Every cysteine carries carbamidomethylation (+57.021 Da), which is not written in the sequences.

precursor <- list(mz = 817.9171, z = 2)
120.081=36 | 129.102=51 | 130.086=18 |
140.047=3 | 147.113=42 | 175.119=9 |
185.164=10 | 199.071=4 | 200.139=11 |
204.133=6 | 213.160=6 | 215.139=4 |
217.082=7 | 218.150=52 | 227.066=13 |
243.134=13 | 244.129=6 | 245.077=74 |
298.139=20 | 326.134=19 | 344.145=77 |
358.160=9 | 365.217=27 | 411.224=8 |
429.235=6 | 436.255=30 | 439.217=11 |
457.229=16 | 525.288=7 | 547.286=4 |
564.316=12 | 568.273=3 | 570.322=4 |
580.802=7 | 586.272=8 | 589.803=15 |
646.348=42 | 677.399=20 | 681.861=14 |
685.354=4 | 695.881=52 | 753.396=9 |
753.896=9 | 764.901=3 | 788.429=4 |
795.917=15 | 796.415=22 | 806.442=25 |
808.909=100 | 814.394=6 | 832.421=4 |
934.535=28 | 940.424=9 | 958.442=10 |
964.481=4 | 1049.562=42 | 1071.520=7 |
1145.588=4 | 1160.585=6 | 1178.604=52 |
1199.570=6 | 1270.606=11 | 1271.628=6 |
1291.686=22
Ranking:
* EDVLEDKELQAFAK 99%
Molecular formula: C72H115N17O26
Mass error: -0.2 ppm
Matched intensity: 88%
Stretches of unproven order: none
Ions assigned:
mz,ion
120.081,imm(F)
129.102,y1-H2O
130.086,y1-NH3
147.113,y1
185.164,internal VL-CO
200.139,y2-H2O
213.160,internal VL
215.139,internal LE-CO
217.082,a2
218.150,y2
227.066,b2-H2O
243.134,internal LE
244.129,internal DK
245.077,b2
326.134,b3-H2O
344.145,b3
358.160,internal LED
365.217,y3
429.235,a4
436.255,y4
439.217,b4-H2O
457.229,b4
525.288,y9²⁺
547.286,y5-NH3
564.316,y5
580.802,y10-H2O²⁺
586.272,b5
589.803,y10²⁺
646.348,y11²⁺
677.399,y6
695.881,y12²⁺
753.396,y13²⁺
753.896,y13²⁺+i
788.429,y7-H2O
806.442,y7
808.909,precursor-H2O²⁺
934.535,y8
940.424,b8-H2O
958.442,b8
1049.562,y9
1071.520,b9
1160.585,y10-H2O
1178.604,y10
1199.570,b10
1270.606,b11
1291.686,y11

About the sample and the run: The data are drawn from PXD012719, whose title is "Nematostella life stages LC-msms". This sample is of Nematostella vectensis origin. The sample was digested using trypsin. Note that the data were acquired on Q Exactive with HCD fragmentation.